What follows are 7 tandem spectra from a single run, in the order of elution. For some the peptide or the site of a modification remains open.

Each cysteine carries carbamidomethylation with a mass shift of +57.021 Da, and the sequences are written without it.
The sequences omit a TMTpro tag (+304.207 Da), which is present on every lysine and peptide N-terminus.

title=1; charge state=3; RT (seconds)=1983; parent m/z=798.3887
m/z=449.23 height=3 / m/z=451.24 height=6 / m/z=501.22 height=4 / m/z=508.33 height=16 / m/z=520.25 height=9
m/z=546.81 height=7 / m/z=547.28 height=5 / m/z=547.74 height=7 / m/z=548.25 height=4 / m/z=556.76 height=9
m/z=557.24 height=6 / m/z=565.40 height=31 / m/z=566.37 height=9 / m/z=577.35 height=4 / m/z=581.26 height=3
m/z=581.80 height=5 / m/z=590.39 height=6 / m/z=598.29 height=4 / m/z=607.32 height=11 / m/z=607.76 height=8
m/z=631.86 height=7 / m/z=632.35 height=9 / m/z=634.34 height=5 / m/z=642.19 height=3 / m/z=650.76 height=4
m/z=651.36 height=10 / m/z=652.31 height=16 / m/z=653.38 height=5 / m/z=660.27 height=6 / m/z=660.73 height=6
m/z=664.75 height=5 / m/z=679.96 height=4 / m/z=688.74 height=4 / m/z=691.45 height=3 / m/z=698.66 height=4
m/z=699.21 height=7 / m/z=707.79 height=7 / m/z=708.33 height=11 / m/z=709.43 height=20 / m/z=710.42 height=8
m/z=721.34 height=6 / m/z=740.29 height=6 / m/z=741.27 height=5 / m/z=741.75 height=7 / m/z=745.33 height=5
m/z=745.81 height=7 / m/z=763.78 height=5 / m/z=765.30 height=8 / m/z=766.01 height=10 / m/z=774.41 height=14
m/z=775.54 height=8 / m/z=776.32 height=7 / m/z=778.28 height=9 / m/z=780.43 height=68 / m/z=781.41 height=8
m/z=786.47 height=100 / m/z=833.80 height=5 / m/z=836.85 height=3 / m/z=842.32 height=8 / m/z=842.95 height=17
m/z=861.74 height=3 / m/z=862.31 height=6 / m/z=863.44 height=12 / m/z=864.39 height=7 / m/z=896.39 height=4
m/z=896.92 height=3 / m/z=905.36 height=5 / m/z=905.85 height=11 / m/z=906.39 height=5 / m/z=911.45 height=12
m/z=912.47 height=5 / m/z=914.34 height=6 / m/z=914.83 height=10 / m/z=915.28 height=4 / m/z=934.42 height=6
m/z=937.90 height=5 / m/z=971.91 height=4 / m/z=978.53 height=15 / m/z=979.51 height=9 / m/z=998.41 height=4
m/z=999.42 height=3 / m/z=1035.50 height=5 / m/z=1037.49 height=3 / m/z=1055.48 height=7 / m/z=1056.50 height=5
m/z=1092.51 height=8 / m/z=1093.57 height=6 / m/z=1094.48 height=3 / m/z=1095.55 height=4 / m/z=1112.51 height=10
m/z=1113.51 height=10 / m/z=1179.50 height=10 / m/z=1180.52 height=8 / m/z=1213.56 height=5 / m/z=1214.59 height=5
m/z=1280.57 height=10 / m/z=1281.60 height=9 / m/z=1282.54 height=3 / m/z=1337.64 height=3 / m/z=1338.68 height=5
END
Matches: no peptide assigned
Observed mass: 2392.144 Da

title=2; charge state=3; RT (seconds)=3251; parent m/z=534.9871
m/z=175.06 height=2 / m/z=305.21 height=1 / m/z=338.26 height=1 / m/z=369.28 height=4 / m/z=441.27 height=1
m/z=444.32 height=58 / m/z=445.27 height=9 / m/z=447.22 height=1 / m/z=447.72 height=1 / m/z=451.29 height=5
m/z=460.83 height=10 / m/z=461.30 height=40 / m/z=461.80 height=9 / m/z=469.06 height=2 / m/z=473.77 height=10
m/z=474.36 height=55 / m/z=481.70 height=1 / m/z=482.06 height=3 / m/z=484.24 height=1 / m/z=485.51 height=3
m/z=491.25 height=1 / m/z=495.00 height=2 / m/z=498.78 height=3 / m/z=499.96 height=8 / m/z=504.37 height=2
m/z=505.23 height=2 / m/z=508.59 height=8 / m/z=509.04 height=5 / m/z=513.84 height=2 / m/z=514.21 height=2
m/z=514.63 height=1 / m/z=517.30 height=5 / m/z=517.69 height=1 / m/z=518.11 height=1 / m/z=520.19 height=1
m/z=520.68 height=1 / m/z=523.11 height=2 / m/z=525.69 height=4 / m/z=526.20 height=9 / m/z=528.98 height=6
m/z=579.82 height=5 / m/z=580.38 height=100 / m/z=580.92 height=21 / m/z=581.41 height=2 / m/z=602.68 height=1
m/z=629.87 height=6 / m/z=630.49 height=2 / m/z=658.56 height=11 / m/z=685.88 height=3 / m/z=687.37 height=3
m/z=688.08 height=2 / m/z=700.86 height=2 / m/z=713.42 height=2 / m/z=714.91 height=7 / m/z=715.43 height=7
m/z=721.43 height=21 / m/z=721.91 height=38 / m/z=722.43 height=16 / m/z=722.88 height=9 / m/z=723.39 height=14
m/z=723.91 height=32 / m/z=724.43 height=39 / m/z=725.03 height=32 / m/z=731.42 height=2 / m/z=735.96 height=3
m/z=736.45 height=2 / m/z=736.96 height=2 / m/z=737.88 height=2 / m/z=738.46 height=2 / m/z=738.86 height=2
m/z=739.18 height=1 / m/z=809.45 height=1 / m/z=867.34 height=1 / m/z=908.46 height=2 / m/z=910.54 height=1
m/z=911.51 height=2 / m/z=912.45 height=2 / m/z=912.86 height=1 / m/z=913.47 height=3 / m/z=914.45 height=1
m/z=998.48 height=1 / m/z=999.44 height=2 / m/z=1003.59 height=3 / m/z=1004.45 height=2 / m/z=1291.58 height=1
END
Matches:
- KGSYDVGLR | good, 95%
Calculated monoisotopic mass: 1601.9386 Da | Mass error: +0.5 ppm | Observed mass: 1601.939 Da
Marked peaks:
175.06	y1
369.28	b1(2+)
444.32	y4
445.27	y4 M+1
523.11	b4(2+)
580.38	b5(2+)
629.87	b6(2+)
658.56	b7(2+)
714.91	b8(2+)

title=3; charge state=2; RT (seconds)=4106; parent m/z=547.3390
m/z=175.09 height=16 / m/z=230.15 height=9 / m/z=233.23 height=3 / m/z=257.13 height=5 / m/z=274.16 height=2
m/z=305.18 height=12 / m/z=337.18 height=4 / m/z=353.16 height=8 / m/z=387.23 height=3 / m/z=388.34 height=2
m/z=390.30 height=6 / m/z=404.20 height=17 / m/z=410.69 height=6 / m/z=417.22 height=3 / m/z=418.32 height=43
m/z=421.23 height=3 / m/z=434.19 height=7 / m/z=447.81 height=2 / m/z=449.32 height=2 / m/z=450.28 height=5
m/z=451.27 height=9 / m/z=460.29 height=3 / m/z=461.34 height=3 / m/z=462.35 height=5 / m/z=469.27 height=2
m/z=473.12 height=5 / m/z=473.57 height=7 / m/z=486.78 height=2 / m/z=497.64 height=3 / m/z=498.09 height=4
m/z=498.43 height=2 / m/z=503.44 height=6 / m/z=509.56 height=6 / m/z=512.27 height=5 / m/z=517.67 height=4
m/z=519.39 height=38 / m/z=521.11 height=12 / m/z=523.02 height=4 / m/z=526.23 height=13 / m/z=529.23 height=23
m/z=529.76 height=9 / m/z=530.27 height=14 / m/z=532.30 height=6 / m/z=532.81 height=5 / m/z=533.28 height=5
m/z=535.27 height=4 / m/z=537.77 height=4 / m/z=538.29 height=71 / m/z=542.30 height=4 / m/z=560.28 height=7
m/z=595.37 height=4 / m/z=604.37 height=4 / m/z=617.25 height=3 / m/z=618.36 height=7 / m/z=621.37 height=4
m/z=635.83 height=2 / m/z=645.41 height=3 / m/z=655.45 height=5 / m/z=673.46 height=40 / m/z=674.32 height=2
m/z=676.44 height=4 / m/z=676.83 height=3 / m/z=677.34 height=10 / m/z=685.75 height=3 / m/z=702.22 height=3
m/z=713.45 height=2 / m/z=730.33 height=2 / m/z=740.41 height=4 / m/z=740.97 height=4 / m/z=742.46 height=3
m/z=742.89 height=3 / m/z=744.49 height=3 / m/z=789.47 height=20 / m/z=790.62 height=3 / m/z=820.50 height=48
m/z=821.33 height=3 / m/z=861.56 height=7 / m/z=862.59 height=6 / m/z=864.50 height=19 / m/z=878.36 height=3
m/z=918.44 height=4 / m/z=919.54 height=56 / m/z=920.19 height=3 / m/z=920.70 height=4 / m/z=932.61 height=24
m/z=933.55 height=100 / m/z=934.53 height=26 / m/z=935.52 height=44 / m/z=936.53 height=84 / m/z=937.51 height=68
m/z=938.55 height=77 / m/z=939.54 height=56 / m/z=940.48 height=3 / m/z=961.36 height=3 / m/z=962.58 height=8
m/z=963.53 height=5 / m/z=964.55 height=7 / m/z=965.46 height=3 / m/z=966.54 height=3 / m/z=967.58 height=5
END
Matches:
- LM(ox)AALVR | fair, 80%
- PASIFVR | speculative, 10%
Different peptides fit this precursor.
Observed mass: 1092.663 Da
Marked peaks, taking the likeliest candidate:
175.09	y1
230.15	y4(2+)
257.13	y2-NH3
274.16	y2
387.23	y3
390.30	a1
418.32	b1
512.27	y5-NH3
529.23	y5
538.29	p-H2O(2+)
618.36	b3-H2O
676.44	y6
820.50	b5
821.33	b5 M+1
919.54	b6

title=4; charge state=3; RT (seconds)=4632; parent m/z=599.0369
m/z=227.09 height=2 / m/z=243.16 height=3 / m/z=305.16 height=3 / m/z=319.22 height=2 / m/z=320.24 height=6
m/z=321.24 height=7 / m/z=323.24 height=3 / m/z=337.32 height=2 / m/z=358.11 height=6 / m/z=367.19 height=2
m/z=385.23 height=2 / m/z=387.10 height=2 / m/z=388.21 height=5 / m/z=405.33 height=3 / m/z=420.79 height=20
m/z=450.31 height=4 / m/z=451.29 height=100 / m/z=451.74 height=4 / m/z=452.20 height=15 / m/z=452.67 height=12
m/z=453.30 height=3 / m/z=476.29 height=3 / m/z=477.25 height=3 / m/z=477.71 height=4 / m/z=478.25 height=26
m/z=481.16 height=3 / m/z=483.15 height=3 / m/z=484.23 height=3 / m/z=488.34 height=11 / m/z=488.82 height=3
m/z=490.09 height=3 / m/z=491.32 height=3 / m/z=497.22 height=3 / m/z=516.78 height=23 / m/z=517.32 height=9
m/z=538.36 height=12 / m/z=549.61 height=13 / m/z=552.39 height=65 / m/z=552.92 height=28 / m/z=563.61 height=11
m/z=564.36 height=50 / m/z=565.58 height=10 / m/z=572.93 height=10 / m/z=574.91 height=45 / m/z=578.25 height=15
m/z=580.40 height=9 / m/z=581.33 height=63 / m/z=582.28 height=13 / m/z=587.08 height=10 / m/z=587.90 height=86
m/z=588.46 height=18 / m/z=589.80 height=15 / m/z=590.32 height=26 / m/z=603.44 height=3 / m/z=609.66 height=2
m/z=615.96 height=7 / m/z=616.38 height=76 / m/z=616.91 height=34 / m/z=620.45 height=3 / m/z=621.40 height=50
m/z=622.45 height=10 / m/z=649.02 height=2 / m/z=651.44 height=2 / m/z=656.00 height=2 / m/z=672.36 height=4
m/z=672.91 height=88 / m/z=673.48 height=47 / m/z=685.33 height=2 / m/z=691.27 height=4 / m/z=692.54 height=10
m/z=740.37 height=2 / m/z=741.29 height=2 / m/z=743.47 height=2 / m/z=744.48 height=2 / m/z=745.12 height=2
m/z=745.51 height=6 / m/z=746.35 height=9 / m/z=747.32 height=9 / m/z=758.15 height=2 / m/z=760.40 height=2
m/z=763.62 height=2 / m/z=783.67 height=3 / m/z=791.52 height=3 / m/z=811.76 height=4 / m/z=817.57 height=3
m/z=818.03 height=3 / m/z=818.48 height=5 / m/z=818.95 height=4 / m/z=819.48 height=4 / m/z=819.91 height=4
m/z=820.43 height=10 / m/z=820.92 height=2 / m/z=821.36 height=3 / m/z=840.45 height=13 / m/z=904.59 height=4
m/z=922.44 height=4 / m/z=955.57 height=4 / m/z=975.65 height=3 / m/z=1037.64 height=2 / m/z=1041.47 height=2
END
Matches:
- TSVAQIAGAAGLK | good, 90%
Calculated monoisotopic mass: 1794.0860 Da | Mass error: +1.6 ppm | Observed mass: 1794.089 Da
Marked peaks:
451.29	y1
452.67	b6(2+)
488.34	b7(2+)
516.78	b8(2+)
552.39	b9(2+)
564.36	y2
587.90	b10(2+)
616.38	b11(2+)
621.40	y3
622.45	y3 M+1
672.91	b12(2+)
692.54	y4
763.62	y5
791.52	b5
820.43	y6
904.59	b6
975.65	b7

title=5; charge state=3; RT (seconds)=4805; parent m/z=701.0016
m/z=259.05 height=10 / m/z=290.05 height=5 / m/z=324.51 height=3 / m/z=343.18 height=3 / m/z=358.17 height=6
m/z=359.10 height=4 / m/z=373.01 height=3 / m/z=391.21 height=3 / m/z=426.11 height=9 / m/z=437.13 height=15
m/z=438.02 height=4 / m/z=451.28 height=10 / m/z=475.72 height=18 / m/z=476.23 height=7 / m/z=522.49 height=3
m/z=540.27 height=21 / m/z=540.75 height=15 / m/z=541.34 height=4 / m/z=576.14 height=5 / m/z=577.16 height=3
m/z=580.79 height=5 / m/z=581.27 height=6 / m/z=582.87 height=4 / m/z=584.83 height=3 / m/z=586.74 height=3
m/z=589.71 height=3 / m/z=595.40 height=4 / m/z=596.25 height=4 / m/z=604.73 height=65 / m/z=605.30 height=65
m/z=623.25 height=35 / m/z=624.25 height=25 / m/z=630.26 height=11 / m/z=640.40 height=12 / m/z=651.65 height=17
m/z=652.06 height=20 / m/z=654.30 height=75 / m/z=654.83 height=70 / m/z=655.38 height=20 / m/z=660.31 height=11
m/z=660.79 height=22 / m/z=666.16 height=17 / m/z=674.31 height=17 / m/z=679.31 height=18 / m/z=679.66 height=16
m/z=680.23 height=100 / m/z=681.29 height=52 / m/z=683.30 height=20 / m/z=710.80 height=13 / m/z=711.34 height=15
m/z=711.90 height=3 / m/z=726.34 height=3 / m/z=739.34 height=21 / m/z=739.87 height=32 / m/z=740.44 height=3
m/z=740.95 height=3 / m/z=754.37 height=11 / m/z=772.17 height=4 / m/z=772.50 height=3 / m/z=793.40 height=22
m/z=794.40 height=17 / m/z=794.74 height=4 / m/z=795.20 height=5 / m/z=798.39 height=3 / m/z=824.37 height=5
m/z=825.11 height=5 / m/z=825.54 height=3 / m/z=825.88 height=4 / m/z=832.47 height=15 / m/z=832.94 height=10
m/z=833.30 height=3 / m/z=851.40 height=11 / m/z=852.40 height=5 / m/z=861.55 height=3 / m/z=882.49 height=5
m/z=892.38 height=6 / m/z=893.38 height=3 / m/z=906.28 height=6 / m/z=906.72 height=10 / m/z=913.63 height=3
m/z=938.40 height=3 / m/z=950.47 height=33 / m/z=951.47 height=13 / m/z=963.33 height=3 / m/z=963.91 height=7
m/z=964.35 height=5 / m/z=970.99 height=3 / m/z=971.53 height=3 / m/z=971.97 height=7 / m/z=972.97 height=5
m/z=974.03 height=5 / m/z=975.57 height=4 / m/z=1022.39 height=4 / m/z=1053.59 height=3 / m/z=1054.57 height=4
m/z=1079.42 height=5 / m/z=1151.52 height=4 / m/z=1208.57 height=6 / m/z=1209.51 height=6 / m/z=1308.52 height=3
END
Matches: not identified
Observed mass: 2099.983 Da

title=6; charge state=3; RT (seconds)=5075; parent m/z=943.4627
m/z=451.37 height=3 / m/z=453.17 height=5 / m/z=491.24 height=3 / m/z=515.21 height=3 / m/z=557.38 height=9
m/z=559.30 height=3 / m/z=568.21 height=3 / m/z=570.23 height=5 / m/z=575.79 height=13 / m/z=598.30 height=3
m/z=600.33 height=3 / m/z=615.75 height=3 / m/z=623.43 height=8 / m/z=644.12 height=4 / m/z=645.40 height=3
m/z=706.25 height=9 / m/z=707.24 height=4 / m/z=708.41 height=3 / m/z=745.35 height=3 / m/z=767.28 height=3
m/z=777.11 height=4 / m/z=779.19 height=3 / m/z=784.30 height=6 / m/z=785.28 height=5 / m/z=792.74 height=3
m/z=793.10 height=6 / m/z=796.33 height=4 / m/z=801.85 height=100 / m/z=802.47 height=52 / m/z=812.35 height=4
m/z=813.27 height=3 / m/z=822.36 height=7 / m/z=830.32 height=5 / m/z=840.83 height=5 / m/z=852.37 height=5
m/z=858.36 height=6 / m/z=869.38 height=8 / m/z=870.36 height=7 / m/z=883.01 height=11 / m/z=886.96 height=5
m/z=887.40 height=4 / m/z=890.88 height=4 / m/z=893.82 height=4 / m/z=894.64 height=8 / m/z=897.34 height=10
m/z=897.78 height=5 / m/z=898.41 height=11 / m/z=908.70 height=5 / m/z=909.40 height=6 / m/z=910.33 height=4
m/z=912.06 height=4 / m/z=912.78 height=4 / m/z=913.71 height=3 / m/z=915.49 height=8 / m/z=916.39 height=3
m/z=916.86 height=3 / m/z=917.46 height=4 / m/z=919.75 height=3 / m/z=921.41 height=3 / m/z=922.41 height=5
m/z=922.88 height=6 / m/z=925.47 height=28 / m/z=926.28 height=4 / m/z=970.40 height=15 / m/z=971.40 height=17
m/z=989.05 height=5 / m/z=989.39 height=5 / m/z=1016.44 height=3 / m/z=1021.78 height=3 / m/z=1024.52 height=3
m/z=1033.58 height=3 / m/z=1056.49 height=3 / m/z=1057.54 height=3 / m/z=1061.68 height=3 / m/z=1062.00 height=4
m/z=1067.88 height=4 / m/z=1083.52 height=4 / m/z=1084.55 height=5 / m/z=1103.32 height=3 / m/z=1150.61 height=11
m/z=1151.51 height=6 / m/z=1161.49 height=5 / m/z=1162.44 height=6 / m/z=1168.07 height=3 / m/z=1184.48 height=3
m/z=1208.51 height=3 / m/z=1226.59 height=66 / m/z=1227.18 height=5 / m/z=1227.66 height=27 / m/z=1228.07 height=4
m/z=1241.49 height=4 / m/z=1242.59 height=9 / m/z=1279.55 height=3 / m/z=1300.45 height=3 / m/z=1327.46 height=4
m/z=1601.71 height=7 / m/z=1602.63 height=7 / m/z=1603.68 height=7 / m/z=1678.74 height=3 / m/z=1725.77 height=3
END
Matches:
- SDTPFGFGLPPEEPEDGDEGK | good, 90%
Calculated monoisotopic mass: 2827.3685 Da | Mass error: -0.8 ppm | Observed mass: 2827.366 Da
Marked peaks:
451.37	y1
557.38	b8(2+)
575.79	y8(2+)
801.85	y12(2+)
852.37	b5
858.36	y13(2+)
886.96	y14(2+)
909.40	b6
910.33	b6 M+1
989.05	y16(2+)
1056.49	b7
1057.54	b7 M+1
1150.61	y8
1151.51	y8 M+1
1226.59	b9
1279.55	y9
1602.63	y12
1603.68	y12 M+1
1678.74	b13

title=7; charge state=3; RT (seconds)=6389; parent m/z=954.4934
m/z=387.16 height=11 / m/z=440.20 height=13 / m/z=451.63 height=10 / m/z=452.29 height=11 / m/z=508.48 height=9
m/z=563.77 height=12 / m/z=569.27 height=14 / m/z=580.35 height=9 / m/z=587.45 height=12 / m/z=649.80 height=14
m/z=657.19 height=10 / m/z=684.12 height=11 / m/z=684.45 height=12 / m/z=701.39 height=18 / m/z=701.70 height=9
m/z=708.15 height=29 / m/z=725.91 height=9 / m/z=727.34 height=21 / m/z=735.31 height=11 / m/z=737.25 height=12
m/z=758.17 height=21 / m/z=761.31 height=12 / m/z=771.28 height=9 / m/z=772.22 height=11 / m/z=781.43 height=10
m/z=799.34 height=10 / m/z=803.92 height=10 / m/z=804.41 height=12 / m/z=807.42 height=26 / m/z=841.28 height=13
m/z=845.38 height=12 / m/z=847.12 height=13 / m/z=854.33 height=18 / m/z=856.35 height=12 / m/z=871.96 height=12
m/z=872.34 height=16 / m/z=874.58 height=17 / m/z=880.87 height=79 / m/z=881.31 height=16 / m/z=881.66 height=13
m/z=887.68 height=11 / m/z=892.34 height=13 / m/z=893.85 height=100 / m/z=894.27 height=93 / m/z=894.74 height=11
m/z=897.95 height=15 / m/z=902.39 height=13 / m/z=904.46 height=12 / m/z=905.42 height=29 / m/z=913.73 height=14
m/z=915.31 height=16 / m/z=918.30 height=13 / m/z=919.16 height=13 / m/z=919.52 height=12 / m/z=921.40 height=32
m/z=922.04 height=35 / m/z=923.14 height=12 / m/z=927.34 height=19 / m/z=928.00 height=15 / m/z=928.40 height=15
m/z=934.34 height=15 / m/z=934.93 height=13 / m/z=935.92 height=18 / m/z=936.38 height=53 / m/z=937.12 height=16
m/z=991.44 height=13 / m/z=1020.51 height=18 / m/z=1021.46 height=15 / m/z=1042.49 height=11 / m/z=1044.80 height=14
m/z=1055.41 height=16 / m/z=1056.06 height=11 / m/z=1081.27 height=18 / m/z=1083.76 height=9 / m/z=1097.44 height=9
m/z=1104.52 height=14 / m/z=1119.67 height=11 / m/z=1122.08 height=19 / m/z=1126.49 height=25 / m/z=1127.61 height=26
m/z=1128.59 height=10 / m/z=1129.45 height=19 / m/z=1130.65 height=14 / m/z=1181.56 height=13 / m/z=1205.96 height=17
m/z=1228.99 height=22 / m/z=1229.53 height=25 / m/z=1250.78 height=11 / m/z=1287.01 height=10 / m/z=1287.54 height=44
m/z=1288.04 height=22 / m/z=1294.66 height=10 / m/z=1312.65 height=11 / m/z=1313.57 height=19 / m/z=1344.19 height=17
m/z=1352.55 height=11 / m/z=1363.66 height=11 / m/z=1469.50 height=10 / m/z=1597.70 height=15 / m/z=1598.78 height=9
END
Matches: unassigned
Observed mass: 2860.458 Da

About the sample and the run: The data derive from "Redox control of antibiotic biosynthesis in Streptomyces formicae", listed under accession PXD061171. The sample derives from Streptomyces formicae. Conditions of this sample: material: whole-cell biomass; medium: SFM agar; time: 5 days growth. Digestion was done with trypsin. Which instrument and fragmentation? Orbitrap Eclipse and CID. Fragment tolerance: 0.5 m/z.